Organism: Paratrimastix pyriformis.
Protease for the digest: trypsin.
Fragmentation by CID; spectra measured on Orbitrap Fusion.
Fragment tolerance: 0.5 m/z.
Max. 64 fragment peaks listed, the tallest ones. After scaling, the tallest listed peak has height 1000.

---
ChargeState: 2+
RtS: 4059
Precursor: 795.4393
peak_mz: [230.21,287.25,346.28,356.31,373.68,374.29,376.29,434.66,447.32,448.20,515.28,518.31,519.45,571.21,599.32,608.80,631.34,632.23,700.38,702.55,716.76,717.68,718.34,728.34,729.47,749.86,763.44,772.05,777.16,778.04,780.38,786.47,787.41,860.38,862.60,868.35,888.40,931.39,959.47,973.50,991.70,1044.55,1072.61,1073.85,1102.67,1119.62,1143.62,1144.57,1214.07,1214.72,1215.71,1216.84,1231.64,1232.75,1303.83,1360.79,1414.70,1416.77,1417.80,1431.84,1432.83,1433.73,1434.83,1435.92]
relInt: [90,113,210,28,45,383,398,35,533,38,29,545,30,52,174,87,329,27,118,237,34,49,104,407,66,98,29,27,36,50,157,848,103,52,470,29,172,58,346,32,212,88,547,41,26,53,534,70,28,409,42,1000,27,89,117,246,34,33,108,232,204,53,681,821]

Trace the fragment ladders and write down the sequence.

At charge 2+, a precursor m/z of 795.4393 gives a neutral mass of 1588.864 Da.

y series read C-terminus first; origin at water plus a proton (19.018):
y1 376.29: +357.27 = K(+229.16)
y2 447.32: +71.03 = A
y3 518.31: +70.99 = A
y4 631.34: +113.03 = L/I
y5 702.55: +71.21 = A
y6 862.60: +160.05 = C(+57.02)
y7 991.70: +129.10 = E
y8 1119.62: +127.92 = Q
y9 1216.84: +97.22 = P
y10 1303.83: +86.99 = S
Spacing between the final y ion and MH+: 286.04 = G with the terminal +229.16

b ladder from the N-terminus, baseline proton = 1.007:
b1 287.25: +286.24 = G with the terminal +229.16
b2 374.29: +87.04 = S
b4 599.32: +225.03 = a mass that would fit P + Q
b5 728.34: +129.02 = E
b6 888.40: +160.06 = C(+57.02)
b7 959.47: +71.07 = A
b8 1072.61: +113.14 = L/I
b9 1143.62: +71.01 = A
b10 1214.72: +71.10 = A
How far from the last b ion to MH+ minus water? 357.14 = K(+229.16)

The matched peptide is [TMT6plex]-GSPQEC[Carbamidomethyl]ALAAK[TMT6plex], calculated mass 1588.865 Da. Caveat: nothing in these steps tells L from I.

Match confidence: very high, 99%
What each peak is: 1216.84 [y9], 786.47 [parent-H2O²⁺], 1072.61 [b8], 518.31 [y3], 1143.62 [b9], 447.32 [y2], 862.60 [y6], 1214.72 [b10], 728.34 [b5], 376.29 [y1], 374.29 [b2], 959.47 [b7], 631.34 [y4], 702.55 [y5], 991.70 [y7], 346.28 [a2], 599.32 [b4], 888.40 [b6], 700.38 [a5], 1303.83 [y10], 287.25 [b1], 1044.55 [a8], 608.80 [y9²⁺], 1144.57 [b9 iso1], 729.47 [b5 iso1], 931.39 [a7], 1119.62 [y8], 860.38 [a6], 1215.71 [b10 iso1], 448.20 [y2 iso1], 973.50 [y7-H2O], 519.45 [y3 iso1], 356.31 [b2-H2O], 632.23 [y4 iso1], 1102.67 [y8-NH3]